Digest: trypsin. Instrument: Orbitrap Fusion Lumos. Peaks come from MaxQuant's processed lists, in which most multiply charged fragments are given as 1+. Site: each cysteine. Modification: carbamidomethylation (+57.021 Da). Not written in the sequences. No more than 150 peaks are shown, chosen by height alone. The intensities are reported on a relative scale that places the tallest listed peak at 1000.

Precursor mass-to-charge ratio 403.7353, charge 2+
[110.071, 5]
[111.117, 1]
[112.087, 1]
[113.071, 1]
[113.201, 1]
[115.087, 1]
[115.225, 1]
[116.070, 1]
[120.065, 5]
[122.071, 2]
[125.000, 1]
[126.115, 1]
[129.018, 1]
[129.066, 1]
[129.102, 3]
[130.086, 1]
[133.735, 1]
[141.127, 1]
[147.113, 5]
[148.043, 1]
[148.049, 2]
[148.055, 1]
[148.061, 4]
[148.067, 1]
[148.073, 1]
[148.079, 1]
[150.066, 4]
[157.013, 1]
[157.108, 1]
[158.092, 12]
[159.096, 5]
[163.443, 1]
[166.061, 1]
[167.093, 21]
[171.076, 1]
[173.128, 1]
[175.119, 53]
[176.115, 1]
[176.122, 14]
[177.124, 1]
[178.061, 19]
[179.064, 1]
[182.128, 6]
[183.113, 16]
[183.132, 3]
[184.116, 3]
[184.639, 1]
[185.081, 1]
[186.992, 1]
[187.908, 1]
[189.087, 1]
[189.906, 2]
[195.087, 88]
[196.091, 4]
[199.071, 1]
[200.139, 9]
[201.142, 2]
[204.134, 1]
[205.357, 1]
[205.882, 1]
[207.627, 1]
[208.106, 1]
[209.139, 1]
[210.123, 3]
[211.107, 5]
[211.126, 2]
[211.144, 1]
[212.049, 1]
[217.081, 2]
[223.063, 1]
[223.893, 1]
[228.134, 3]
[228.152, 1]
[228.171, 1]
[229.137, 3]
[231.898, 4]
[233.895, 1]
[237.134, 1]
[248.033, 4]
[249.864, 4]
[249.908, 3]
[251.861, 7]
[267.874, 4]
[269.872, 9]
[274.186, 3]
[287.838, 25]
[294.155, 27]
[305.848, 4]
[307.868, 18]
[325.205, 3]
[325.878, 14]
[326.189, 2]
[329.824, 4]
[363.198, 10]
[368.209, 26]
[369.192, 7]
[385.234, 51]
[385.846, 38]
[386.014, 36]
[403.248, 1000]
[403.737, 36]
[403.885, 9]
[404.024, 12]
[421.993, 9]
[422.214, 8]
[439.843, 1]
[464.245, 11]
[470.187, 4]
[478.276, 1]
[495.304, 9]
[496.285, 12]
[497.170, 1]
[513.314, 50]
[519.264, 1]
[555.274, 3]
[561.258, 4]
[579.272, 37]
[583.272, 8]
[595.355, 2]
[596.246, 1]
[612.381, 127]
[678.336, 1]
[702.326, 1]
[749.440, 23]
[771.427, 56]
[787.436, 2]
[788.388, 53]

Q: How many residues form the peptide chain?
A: 7 amino acid residues.

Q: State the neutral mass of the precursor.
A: M = (m/z − 1.00728) × 2 = 805.456 Da.

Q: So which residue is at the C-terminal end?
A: R (arginine).

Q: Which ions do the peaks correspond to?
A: 110.071 is imm. H; 112.087 is imm. R-NH3; 157.108 is y1-H2O; 158.092 is y1-NH3; 167.093 is a2; 175.119 is y1; 176.122 is y1 isotope; 177.124 is y1 2nd isotope; 195.087 is b2; 196.091 is b2 isotope; 200.139 is internal VQ-CO; 201.142 is internal VQ-CO isotope; 209.139 is internal HV-CO; 211.144 is internal PI; 228.134 is internal VQ; 237.134 is internal HV; 294.155 is b3; 403.737 is parent++; 422.214 is b4; 495.304 is y4-H2O; 496.285 is y4-NH3; 513.314 is y4; 519.264 is b5; 595.355 is y5-NH3; 612.381 is y5; 749.440 is y6

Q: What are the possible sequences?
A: GHVQPIR - 99%

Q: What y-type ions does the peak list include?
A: y1, y4, y5 and y6.

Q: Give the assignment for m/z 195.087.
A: m/z 195.087 is labelled b2, which refers to the first 2 residues (GH), charge 1+.

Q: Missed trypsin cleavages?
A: None present.